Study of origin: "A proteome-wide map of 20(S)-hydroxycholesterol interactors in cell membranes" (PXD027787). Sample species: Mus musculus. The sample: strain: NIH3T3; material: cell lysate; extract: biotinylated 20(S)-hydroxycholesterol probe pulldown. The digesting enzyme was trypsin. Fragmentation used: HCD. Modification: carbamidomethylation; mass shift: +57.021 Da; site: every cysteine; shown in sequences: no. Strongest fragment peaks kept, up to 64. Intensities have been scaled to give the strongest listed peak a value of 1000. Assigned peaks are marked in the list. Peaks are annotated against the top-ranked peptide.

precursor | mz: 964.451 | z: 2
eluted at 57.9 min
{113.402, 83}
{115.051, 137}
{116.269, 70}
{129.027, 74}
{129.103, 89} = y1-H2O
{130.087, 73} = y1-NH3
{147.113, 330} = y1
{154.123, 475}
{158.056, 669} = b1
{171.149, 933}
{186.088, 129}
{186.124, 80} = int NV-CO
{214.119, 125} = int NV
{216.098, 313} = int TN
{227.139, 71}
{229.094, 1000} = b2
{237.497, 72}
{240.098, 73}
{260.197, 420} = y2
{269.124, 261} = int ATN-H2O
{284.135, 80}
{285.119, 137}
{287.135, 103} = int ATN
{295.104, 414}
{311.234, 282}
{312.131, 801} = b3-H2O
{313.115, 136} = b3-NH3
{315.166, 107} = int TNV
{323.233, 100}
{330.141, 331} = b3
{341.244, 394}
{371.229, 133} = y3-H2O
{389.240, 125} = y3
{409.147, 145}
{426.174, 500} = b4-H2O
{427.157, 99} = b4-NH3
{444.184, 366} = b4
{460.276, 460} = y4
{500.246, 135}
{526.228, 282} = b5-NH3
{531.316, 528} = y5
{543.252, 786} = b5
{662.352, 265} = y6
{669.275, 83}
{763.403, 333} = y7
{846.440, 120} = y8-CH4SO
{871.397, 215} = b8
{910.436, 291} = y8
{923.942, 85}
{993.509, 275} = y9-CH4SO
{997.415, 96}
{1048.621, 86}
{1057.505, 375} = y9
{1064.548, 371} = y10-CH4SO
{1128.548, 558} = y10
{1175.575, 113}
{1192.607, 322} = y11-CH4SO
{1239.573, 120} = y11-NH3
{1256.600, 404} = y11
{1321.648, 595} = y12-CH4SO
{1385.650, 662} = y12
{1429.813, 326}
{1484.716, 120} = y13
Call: [Carbamyl]-NATNVEQAFM[Oxidation]TMAAEIK
Estimated probability: 0.85
Close rivals: none
Explained intensity: 74%; From protein: Ras-related protein Rab-1B (Rab1b, Q9D1G1); Location: 154-170; Species: Mus musculus; Observed mass: 1926.887 Da